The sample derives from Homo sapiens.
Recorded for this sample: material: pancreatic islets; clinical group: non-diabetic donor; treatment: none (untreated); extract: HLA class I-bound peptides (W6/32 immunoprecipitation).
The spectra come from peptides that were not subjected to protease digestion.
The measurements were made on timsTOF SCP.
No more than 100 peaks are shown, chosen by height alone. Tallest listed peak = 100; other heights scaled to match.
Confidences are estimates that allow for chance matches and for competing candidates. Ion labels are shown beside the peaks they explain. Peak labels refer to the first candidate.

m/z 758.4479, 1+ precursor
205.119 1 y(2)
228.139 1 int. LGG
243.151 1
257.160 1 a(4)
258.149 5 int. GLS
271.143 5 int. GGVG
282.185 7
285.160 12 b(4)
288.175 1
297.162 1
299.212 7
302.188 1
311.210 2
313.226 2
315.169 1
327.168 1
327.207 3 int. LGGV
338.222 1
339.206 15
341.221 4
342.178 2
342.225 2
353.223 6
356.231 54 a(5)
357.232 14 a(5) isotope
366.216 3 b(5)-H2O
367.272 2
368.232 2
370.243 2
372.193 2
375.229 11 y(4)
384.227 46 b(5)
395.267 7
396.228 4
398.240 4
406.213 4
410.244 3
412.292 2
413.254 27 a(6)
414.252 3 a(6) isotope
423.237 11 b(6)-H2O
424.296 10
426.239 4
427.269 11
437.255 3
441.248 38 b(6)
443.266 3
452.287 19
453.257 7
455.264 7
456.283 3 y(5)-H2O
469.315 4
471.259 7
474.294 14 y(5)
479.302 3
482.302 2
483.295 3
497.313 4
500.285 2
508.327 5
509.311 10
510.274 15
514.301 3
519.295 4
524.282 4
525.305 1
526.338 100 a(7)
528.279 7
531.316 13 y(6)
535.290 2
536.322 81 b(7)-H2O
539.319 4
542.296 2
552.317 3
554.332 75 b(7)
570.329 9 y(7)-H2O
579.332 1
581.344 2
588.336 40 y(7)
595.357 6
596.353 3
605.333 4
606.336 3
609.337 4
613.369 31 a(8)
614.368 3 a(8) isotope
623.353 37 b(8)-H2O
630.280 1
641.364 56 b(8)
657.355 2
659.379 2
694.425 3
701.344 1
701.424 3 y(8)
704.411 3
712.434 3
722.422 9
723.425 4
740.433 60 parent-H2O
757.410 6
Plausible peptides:
1. GLGGVGLSV (firm)
PTMs: none; Formula: C33H59N9O11; Calculated monoisotopic mass: 757.4334 Da; Share of listed intensity explained: 72%; Bonds covered: 8 of 8; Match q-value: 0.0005